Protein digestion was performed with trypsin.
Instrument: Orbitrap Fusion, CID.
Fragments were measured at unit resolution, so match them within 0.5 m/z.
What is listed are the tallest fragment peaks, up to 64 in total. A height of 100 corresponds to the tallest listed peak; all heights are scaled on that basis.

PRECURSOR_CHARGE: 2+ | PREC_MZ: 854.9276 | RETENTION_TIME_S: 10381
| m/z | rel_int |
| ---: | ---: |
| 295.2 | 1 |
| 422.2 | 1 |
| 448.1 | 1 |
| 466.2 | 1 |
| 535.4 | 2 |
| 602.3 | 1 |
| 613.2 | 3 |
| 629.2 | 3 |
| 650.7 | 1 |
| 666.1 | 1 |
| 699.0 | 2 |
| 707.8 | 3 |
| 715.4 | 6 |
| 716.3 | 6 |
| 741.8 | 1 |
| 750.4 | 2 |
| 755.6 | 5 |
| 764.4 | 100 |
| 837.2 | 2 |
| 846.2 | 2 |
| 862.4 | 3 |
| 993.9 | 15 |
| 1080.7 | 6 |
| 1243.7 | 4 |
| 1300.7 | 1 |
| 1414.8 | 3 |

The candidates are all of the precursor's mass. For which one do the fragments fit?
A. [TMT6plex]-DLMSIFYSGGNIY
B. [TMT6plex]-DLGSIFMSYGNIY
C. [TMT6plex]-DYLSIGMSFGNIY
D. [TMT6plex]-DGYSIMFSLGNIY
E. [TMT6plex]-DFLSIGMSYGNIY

Candidate B: [TMT6plex]-DLGSIFMSYGNIY. Matched b and y ion counts: 5 for A, 12 for B, 6 for C, 6 for D and 10 for E.

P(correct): 0.99
Explained peaks:
ion	m/z
y2	295.2
y4	466.2
b4	602.3
y5	629.2
b5	715.4
b6	862.4
b7	993.9
b8	1080.7
b9	1243.7
b10	1300.7
b11	1414.8